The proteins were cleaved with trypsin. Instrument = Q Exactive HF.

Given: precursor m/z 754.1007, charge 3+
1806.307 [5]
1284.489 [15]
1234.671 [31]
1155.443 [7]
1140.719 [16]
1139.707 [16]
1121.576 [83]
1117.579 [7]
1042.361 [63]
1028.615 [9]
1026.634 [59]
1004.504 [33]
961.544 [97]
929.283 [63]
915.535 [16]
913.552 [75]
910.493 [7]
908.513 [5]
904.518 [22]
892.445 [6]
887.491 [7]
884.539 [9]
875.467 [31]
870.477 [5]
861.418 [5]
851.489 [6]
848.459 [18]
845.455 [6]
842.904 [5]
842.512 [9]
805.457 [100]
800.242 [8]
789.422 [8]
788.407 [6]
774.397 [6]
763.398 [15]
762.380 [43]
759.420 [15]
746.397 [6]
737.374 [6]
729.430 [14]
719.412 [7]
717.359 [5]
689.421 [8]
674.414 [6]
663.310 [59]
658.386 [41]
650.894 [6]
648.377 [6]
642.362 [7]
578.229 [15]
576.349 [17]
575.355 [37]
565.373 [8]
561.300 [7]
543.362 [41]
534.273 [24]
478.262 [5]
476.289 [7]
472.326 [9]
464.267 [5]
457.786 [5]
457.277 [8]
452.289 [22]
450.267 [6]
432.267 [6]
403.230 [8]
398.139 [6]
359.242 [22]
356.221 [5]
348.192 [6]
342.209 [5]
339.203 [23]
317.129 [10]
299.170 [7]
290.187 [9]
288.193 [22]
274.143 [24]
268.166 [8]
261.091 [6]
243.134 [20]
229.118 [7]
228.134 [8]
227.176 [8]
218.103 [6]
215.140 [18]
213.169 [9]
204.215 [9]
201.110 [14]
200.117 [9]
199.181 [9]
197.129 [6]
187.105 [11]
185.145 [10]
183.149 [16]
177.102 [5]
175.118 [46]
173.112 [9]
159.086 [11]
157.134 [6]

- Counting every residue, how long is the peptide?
  The peptide has 21 residues.

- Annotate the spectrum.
  - y7, 805.46
- y9, 961.54
- y10, 1121.58
- b9, 913.55
- b10, 1026.63
- y1, 175.12
- y5, 543.36
- y6, 658.39
- b5, 575.36
- y11, 1234.67
- internal-PGLA, 339.20
- y8, 904.52
- y3, 359.24
- internal-PGLAI, 452.29
- b11 13C, 1140.72
- b11, 1139.71
- b7, 729.43
- internal-C(+57.02)GV, 317.13
- b8, 842.51
- y4, 472.33
- internal-IL-CO, 199.18
- internal-PGLAIL, 565.37
- b9++, 457.28
- internal-PGL, 268.17
- y7++, 403.23
- internal-IL, 227.18
- b14-H2O++, 719.41
- b4, 476.29
- y10++, 561.30
- y8-NH3, 887.49
- internal-VP, 197.13
- internal-TVF, 348.19
- y3-NH3, 342.21

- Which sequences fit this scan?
  KTVFVPGLAILC(+57.02)GVFDALAIR
Conf.: 99%

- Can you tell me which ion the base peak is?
  The peak at m/z 805.457 is y7: the last 7 residues (FDALAIR), charge 1+.

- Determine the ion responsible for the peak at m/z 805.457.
  The m/z 805.457 peak is y7, meaning the last 7 residues (FDALAIR), charge 1+.

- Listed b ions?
  b4, b5, b7, b8, b9, b10 and b11.

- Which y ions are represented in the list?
  y1, y3, y4, y5, y6, y7, y8, y9, y10 and y11.